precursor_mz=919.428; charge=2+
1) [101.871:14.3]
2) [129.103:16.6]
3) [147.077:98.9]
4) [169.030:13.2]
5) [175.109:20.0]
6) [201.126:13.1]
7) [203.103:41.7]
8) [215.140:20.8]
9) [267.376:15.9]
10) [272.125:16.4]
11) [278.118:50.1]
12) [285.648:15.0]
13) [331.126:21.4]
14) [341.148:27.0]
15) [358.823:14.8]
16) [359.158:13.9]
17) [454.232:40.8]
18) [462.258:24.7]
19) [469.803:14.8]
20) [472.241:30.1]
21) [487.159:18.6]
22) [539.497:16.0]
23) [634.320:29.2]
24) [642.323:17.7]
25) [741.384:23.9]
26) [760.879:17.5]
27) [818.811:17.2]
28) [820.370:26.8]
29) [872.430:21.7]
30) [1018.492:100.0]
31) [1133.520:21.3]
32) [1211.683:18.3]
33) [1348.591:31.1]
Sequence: TTSSLSQDPTGEEKVMQ
Confidence: 90%
Modified residues: none
Formula: C74H124N20O32S
Measured neutral mass: 1836.841 Da
Cleavage: one end was not made by the enzyme
Ion assignments: [(147.08, "y1"), (175.11, "a2"), (203.10, "b2"), (272.13, "b3-H2O"), (278.12, "y2"), (331.13, "internal SQD"), (341.15, "internal QDP"), (359.16, "b4-H2O"), (472.24, "b5-H2O"), (634.32, "y5"), (820.37, "b8"), (1018.49, "y9"), (1133.52, "y10"), (1348.59, "y12")]

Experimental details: Species of origin: Marchantia polymorpha. Digest: trypsin. Which instrument and fragmentation? Q Exactive and HCD.